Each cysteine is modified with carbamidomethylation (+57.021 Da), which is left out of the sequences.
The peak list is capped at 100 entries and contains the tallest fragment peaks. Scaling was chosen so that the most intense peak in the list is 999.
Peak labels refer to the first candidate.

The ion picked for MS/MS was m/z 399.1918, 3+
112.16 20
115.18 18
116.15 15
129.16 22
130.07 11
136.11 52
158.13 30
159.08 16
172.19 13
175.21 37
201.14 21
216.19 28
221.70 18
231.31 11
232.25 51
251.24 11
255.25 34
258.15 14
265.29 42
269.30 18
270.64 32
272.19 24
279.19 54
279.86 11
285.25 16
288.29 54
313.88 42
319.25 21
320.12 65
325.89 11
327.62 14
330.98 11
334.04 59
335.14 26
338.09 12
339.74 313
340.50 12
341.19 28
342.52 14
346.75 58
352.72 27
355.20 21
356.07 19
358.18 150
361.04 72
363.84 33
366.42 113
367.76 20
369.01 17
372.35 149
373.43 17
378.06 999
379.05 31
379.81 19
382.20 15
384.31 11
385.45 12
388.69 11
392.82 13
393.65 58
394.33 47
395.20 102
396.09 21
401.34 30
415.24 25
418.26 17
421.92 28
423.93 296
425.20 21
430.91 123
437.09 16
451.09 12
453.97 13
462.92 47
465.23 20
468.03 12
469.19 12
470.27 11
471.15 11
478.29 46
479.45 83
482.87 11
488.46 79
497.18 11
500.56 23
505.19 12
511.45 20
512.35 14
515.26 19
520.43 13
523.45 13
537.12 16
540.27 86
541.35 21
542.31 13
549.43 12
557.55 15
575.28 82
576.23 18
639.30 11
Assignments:
175.21 y1 +R
232.25 y2 +G
395.20 y3 +Y
272.19 b2 +DR
378.06 y3-NH3
540.27 b4-NH3 or y8 2+
136.11 imm. Y
379.05 y3-NH3 13C
396.09 y3 13C
Possible sequences:
1) DRERPM(ox)YGR (secure, 99%)
Modified residues: oxidation on M6
Formula: C48H78N18O16S
Monoisotopic mass: 1194.5564 Da
Share of listed intensity explained: 30%
Bonds covered: 4 of 8
From protein: Emerin (EMD, P50402)
Residues: 149-157
Taxon: Homo sapiens
Observed mass: 1194.554 Da
Stretches of unproven order: D1-R2, E3-M6

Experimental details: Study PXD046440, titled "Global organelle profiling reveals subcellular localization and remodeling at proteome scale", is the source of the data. The study's record names Homo sapiens and Human coronavirus OC43. Experimental condition: strain: HEK293; material: cells. Digestion protease: trypsin. MS instrument: Orbitrap Fusion Lumos | fragmentation: HCD. Expect fragment mass errors of up to 0.5 m/z.